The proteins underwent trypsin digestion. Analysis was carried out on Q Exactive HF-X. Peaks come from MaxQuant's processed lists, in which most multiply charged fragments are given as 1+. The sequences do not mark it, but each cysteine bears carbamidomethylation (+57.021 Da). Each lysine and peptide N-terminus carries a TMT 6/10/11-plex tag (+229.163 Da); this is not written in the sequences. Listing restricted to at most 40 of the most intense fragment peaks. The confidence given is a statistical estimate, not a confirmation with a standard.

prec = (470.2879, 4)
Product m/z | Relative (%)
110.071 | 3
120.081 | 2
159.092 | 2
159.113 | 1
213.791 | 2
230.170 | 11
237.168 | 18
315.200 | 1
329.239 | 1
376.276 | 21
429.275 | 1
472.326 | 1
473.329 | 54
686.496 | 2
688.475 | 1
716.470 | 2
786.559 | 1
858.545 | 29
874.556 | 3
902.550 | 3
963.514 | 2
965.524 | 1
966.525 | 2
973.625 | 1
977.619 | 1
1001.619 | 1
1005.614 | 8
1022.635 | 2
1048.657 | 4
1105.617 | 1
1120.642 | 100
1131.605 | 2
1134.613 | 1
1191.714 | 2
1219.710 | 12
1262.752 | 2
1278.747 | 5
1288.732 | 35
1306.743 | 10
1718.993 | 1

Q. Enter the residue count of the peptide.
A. Its length is 11 residues.

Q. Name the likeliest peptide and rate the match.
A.
  VKGDFDVSVPK, 0.99

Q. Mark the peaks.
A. imm(F) at 120.08 | tag ion at 230.17 | y2 2+ at 237.17 | b1 at 329.24 | y1 at 376.28 | y2 at 473.33 | b2 at 686.50 | b4 at 858.55 | a5 at 977.62 | b5 at 1005.61 | b6 at 1120.64 | a7 at 1191.71 | b7 at 1219.71 | a8 at 1278.75 | b8-H2O at 1288.73 | b8 at 1306.74

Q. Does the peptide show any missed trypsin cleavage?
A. After K2; 1 in total.